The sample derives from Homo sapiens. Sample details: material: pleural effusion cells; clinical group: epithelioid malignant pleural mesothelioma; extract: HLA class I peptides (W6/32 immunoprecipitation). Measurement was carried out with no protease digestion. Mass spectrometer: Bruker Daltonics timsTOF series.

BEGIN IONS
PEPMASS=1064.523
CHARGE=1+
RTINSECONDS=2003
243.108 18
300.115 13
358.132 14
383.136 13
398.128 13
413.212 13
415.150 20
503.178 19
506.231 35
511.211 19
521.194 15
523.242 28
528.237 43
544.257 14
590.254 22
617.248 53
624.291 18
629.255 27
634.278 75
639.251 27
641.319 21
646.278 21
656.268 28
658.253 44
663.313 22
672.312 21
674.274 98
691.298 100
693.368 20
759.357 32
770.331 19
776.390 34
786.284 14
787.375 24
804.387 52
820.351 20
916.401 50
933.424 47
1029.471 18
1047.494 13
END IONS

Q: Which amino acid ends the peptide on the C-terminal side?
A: Leucine or isoleucine, symbol L/I.

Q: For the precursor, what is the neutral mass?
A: First m/z − 1.00728, then × 1: 1063.516 Da.

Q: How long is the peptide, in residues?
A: The peptide is 9 residues long.

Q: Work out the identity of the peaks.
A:
b6	691.298
b6-NH3	674.274
b5	634.278
b5-NH3	617.248
b7	804.387
b8-NH3	916.401
b8	933.424
a7	776.390
a6	663.313
internal DNQG	415.150
internal NQ	243.108
internal YDNQ	521.194
internal DNQ	358.132
precursor-NH3	1047.494
internal NQGI	413.212

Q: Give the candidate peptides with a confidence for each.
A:
* IYDNQGIEL [0.99]